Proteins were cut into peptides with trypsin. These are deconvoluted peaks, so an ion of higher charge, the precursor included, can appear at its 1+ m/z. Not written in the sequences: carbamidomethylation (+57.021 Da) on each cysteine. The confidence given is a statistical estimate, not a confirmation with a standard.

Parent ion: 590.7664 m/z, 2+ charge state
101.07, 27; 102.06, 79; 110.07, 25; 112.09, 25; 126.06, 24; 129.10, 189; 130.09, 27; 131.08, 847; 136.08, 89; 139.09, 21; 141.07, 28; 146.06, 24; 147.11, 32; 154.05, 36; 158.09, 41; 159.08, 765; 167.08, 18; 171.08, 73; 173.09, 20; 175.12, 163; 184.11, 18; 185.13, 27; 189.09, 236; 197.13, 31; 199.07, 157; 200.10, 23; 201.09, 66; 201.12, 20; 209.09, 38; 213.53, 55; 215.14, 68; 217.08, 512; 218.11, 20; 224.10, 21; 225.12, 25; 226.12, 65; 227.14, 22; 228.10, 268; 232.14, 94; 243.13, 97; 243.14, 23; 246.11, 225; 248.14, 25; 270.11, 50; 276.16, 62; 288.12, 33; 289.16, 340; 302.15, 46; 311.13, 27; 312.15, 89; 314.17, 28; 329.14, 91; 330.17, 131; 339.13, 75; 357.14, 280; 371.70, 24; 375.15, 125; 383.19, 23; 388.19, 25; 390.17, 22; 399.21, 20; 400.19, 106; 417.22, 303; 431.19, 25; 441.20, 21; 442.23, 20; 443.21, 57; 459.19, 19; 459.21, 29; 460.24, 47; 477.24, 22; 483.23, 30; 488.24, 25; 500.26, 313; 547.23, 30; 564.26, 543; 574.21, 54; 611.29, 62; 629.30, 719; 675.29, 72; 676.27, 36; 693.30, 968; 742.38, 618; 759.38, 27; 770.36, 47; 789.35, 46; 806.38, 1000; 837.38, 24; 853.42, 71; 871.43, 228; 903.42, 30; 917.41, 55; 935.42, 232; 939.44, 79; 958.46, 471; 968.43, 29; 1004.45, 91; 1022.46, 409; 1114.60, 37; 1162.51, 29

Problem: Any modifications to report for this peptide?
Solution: Yes, the peptide is modified: oxidation on M7.

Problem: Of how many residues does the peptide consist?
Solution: It contains 11 residues.

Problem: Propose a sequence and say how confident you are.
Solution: SASELEM[+15.9949]QGGR - 0.99

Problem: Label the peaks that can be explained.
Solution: imm(Q) = 101.07, imm(E) = 102.06, imm(R-NH3) = 112.09, a2 = 131.08, b2-H2O = 141.07, y1-NH3 = 158.09, b2 = 159.08, y1 = 175.12, int. SE-CO = 189.09, int. SE-H2O = 199.07, int. EL-CO = 215.14, int. SE = 217.08, a3 = 218.11, int. EL-H2O = 225.12, b3-H2O = 228.10, y2 = 232.14, int. EL = 243.13, b3 = 246.11, int. ASE-H2O = 270.11, int. ASE = 288.12, y3 = 289.16, int. SEL-H2O = 312.15, int. SEL = 330.17, b4-H2O = 357.14, b4 = 375.15, int. LEM[+15.9949] = 390.17, y4-H2O = 399.21, y4-NH3 = 400.19, y4 = 417.22, y8-H2O^2 = 459.21, a5 = 460.24, b5 = 488.24, y5-CH4SO = 500.26, y5-NH3 = 547.23, y5 = 564.26, y6-CH4SO = 629.30, y6-H2O = 675.29, y6-NH3 = 676.27, y6 = 693.30, y7-CH4SO = 742.38, y7-NH3 = 789.35, y7 = 806.38, y8-CH4SO = 871.43, y8-H2O = 917.41, y8 = 935.42, y9-CH4SO = 958.46, y9-H2O = 1004.45, y9 = 1022.46